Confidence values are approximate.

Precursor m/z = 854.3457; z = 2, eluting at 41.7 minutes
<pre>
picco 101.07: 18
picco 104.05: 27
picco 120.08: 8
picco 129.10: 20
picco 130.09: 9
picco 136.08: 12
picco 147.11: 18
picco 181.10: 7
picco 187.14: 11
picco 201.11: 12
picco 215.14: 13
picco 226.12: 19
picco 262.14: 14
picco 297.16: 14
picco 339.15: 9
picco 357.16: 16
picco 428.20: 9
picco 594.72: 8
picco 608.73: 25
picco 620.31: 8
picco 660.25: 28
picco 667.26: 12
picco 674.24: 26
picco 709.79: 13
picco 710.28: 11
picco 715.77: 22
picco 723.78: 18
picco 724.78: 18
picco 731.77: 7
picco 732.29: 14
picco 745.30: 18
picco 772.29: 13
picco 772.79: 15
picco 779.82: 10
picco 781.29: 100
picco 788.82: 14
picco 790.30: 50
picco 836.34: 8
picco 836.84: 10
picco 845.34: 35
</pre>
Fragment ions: 147.11 y1 | 262.14 y2 | 620.31 y6 | 788.82 y14 2+ | 357.16 b3 | 428.20 b4 | 129.10 y1-H2O | 130.09 y1-NH3 | 667.26 y12-H2O 2+ | 779.82 y14-H2O 2+ | 339.15 b3-H2O | 201.11 a2 | 845.34 prec-H2O 2+ | 297.16 internal-PQA | 101.07 imm Q | 104.05 imm M | 120.08 imm F
Peptide: MPQASFQEMAGMVDK plus a calcium ion in place of two protons (+37.947 Da), site not determined
Confidence in the match: low, 40%
Also possible: -
Measured neutral mass: 1706.677 Da

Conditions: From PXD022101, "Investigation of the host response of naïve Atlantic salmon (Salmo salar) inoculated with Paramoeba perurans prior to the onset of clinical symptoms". The material is from Salmo salar. Conditions of this sample: material: blood serum. Proteolysis was carried out with trypsin. Mass spectrometer Q Exactive, fragmentation HCD.